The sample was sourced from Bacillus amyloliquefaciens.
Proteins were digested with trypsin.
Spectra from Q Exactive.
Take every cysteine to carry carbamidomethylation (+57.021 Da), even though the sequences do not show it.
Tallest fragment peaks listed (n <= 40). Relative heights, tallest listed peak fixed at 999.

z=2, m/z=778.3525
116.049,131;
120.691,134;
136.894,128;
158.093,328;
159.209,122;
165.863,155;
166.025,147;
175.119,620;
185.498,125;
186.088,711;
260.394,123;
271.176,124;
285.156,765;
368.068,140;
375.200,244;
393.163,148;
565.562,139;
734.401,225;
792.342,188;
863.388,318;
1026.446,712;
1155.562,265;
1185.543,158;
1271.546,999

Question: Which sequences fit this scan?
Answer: NAVSSAYANSTDAER
Probability: 99%

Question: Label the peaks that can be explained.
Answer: 158.093: a2; 175.119: y1; 186.088: b2; 285.156: b3; 375.200: y3; 792.342: y7; 863.388: y8; 1026.446: y9; 1271.546: y12

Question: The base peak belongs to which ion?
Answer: At m/z 1271.546: y12, corresponding to the last 12 residues (SSAYANSTDAER), charge 1+.